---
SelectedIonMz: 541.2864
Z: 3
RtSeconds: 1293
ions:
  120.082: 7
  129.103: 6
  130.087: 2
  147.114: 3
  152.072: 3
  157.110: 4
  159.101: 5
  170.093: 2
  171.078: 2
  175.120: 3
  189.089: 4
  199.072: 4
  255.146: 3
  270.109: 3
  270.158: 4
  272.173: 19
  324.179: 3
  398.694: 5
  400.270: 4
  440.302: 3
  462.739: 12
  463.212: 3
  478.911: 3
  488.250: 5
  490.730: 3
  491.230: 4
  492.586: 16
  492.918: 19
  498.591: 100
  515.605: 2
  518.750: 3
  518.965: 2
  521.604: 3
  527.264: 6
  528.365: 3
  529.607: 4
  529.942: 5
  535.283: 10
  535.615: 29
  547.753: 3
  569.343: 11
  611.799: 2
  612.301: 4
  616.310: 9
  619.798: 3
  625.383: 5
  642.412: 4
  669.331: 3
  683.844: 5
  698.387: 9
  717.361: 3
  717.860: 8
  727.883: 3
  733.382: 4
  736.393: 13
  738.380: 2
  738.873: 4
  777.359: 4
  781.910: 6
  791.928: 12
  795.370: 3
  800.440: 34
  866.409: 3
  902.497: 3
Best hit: RVALEEMENKPRK + a sodium ion in place of a proton (+21.982 Da) (site open) (90%)
Fragment assignments:
b2-NH3++ 120.082
y1-H2O 129.103
y1-NH3 130.087
y1 147.114
y3 400.270
b4 440.302
y7++ 462.739
b8++ 490.730
y8-NH3++ 518.750
y8++ 527.264
y4 528.365
p-H2O+++ 535.283
p-NH3+++ 535.615
b9++ 547.753
b5 569.343
b10++ 611.799
y5-NH3 625.383
y5 642.412
y11++ 683.844
b6 698.387
y12++ 733.382
b12++ 738.380

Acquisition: enzyme=trypsin. Peptides were fragmented with HCD and the spectra were recorded on Orbitrap Exploris 480.